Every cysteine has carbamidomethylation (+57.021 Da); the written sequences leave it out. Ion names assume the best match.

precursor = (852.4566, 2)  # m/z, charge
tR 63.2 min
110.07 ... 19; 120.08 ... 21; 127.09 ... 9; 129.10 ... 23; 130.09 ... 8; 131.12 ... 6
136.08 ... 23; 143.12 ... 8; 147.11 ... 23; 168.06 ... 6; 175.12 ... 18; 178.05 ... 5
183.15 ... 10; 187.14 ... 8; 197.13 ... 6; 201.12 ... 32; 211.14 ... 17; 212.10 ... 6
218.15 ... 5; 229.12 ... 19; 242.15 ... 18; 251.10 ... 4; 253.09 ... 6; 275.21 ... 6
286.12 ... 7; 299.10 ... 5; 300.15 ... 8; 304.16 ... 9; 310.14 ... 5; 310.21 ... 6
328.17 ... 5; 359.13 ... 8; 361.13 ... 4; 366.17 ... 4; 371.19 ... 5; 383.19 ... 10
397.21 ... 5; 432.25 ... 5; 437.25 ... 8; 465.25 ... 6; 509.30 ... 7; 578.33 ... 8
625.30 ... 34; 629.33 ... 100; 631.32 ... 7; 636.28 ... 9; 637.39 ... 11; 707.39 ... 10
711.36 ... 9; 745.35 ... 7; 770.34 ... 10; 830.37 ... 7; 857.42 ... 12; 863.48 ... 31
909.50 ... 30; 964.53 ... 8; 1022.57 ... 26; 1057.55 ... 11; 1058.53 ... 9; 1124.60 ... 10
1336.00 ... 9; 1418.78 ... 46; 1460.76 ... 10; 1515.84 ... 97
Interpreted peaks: y1 at 147.11, y2 at 275.21, y4 at 509.30, y8 at 909.50, y9 at 1022.57, y13 at 1418.78, y14 at 1515.84, b3 at 286.12, y1-H2O at 129.10, y1-NH3 at 130.09, internal DAI at 300.15, internal PDAI at 397.21, immonium Y at 136.08
Proposed peptide: MGPPDAILGLTEAYKK, probability 90%
Modified residues: none; Calculated monoisotopic mass: 1702.8964 Da; Precursor mass error: +1.3 ppm; Explained intensity: 33%; Backbone bonds with an ion: 7 of 15; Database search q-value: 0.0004; Taxon: Apis mellifera

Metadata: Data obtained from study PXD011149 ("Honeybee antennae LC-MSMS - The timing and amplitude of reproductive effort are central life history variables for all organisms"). Source species: Apis mellifera. The study asks why honey bees selected for royal jelly production raise far more queens, focusing on sensory differences in nurse bees. Antennal proteomes of nurse bees from unselected Italian bees and royal jelly bees (3 colonies each) were compared by label-free quantification. enzyme=trypsin. Data were collected on Q Exactive.